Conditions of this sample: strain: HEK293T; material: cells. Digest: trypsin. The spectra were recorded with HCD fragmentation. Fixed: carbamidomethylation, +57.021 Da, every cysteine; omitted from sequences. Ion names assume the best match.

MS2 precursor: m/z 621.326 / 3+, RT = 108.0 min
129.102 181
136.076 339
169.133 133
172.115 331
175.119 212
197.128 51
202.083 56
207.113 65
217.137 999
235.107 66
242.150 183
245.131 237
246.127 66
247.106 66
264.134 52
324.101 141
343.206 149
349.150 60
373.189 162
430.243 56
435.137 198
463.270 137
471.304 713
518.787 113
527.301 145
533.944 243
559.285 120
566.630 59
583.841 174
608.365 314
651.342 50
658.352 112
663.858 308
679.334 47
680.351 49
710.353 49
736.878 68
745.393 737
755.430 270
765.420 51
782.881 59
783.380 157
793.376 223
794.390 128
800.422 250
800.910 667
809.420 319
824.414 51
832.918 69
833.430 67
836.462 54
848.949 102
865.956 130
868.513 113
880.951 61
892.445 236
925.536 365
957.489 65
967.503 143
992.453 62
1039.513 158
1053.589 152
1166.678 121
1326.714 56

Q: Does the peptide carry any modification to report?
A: No, none.

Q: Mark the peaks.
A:
a2	217.14
y12(2+)	745.39
y4	471.30
y13-17(2+)	800.91
y8	925.54
immonium Y	136.08
y13(2+)	809.42
y5	608.37
y11(2+)	663.86
y6	755.43
b2	245.13
internal LQ	242.15
y1-18	129.10
y10(2+)	583.84
b3	373.19
y9	1053.59
y9(2+)	527.30
internal YC	324.10
y8(2+)	463.27
y14(2+)	865.96
y10	1166.68
y7	868.51
y9-17(2+)	518.79
y12-17(2+)	736.88
y11	1326.71

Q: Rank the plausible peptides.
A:
#1 MLQYCLQGLFHPARK [0.99]

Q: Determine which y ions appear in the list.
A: y4, y5, y6, y7, y8, y9, y10, y11, y12, y13 and y14.

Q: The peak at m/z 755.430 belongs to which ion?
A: The peak at m/z 755.430 is the ion y6, which here means the last 6 residues (FHPARK), charge 1+.

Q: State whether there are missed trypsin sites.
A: 1 missed: after R14.